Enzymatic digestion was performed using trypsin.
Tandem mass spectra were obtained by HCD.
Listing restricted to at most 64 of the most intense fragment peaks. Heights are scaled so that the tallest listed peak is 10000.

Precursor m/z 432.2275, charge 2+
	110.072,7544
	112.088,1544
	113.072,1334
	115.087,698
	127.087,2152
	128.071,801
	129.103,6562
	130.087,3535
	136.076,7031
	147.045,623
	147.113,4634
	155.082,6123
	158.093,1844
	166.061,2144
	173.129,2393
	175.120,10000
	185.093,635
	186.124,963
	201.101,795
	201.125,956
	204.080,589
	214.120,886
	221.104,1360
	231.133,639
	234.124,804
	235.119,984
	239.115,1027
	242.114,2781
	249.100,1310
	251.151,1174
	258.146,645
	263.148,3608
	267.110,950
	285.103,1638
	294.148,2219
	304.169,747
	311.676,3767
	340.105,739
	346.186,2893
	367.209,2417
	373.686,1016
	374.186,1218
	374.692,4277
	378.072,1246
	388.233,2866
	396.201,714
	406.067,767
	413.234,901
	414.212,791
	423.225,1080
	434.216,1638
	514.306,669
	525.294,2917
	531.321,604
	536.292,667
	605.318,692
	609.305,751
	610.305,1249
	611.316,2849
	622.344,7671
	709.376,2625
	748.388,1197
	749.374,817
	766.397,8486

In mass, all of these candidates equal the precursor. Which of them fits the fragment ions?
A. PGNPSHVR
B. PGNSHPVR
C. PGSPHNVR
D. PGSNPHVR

C: PGSPHNVR. Number of matched b and y ions: 4 for A, 4 for B, 10 for C and 7 for D.

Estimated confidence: 99%
Fragment ions:
  175.120 y1
  388.233 y3
  525.294 y4
  263.148 y4²⁺
  622.344 y5
  311.676 y5²⁺
  709.376 y6
  766.397 y7
  155.082 b2
  242.114 b3
  158.093 y1-NH3
  605.318 y5-NH3
  346.186 y6-H2O²⁺
  748.388 y7-H2O
  749.374 y7-NH3
  127.087 a2
  214.120 a3
  423.225 prec-H2O²⁺
  185.093 int. SP
  235.119 int. PH
  110.072 Imm-H
  112.088 Imm-R-NH3